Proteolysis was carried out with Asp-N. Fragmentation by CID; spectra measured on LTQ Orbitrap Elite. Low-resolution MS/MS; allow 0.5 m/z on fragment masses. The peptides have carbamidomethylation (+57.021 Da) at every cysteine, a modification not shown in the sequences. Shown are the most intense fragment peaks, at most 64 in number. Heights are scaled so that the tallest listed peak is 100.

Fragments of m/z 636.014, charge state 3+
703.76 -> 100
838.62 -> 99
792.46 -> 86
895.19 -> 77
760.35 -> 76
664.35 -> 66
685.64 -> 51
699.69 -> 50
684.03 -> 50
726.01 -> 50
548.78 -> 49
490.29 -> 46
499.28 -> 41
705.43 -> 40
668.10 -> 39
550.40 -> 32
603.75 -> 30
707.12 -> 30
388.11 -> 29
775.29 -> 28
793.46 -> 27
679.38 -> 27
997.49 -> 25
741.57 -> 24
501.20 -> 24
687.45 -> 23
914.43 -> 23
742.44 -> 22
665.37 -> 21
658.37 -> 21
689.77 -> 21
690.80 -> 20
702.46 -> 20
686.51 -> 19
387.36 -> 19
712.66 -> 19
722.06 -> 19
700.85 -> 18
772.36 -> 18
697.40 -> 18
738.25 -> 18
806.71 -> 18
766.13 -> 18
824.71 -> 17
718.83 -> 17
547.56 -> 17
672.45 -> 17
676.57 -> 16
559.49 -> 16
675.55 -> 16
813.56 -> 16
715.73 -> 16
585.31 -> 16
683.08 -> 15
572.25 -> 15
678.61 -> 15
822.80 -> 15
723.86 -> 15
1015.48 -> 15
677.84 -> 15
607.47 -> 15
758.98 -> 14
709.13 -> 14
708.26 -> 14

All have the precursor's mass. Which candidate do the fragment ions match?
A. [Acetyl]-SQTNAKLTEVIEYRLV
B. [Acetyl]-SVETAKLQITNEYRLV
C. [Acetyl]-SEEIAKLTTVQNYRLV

Candidate C, [Acetyl]-SEEIAKLTTVQNYRLV. b and y ions with a match: 11 for A, 10 for B and 19 for C.

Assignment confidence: almost certain, 99%
Labelled peaks:
* 387.36 = y3
* 388.11 = b3
* 501.20 = b4
* 547.56 = y9^2
* 550.40 = y4
* 572.25 = b5
* 603.75 = y10^2
* 664.35 = y5
* 665.37 = y5 isotope
* 668.10 = y11^2
* 703.76 = y12^2
* 760.35 = b13^2 or y13^2
* 792.46 = y6
* 793.46 = y6 isotope
* 824.71 = y14^2
* 838.62 = b14^2
* 895.19 = b15^2
* 914.43 = b8
* 997.49 = b9-H2O
* 1015.48 = b9